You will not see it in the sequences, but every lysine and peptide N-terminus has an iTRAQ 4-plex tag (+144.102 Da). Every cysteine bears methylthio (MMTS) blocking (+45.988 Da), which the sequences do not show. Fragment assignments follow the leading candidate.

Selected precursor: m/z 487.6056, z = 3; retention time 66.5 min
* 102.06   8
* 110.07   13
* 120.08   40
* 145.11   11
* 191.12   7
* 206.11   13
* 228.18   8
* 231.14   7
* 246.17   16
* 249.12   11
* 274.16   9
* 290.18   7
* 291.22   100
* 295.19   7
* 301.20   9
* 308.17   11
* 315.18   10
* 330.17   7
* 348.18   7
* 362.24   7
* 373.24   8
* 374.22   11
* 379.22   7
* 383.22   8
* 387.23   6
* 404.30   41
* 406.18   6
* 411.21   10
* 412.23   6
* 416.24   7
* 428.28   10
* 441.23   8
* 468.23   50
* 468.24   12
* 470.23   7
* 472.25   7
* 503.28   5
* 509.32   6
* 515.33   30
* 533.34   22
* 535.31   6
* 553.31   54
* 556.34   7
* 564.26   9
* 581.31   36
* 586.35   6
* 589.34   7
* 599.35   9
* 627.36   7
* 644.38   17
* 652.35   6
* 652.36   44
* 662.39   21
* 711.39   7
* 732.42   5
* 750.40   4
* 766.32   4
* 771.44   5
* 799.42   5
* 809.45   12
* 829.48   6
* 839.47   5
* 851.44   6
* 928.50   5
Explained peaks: 291.22 [y1]; 468.23 [b3]; 652.36 [b5]; 404.30 [y2]; 120.08 [imm. F]; 581.31 [b4]; 515.33 [y3-18]; 533.34 [y3]; 662.39 [y4]; 644.38 [y4-18]; 110.07 [imm. H]; 206.11 [b2(2+)]; 809.45 [y5]; 145.11 [tag ion]; 411.21 [b2]; 383.22 [a2]; 799.42 [b6]
Proposed sequence: EHGIAFEEIK
Posterior probability: 0.99
Could also be: none
Modified residues: only the fixed ones
Chemical formula: C61[13C]6H105N15[15N]2O19
Precursor mass error: +2.4 ppm
Share of listed intensity explained: 54%
Order taken from the database: E1-H2

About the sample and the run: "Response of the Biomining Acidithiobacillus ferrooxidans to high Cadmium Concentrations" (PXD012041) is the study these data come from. Organism(s): Acidithiobacillus ferrooxidans ATCC 53993. The sample: strain: ATCC 53993; material: cells; itraq mix: control (114), adapted to 100 mM CdSO4 (115), 60 min shock in 75 mM CdSO4 (116). The protease used was trypsin. The instrument in this experiment was TripleTOF 5600.